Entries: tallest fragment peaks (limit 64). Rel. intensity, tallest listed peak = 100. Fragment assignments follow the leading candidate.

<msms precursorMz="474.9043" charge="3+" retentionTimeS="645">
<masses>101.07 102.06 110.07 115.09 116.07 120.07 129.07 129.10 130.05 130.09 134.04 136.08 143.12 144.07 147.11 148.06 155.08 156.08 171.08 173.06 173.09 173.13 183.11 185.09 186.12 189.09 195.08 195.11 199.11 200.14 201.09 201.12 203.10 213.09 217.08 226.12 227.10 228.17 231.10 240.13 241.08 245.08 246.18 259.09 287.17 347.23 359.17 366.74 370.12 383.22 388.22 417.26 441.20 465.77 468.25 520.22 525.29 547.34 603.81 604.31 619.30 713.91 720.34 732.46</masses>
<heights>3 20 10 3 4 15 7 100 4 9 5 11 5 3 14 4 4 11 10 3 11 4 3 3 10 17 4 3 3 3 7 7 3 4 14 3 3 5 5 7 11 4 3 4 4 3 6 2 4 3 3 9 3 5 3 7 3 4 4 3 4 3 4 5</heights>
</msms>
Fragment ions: y(1) at 134.04 | y(4) at 520.22 | y(5) at 619.30 | y(6) at 720.34 | y(11) 2+ at 603.81 | b(2) at 217.08 | y(2)-H2O at 245.08 | a(2) at 189.09 | imm. E at 102.06
First choice: TDTGKTVTVKEED [probable]
Molecular formula: C58H99N15O26 | Intensity explained: 17% | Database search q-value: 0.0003 | Neutral mass: 1421.691 Da

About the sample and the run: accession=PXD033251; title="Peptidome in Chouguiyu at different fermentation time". Sample species: Siniperca chuatsi. Experimental condition: material: fermented fish (Chouguiyu); treatment: spontaneous fermentation; time: 8 days fermentation; extract: peptide extract (0.01 M HCl, ethanol deproteinised). The samples were not digested with a protease. Mass spectrometer Q Exactive HF, fragmentation HCD.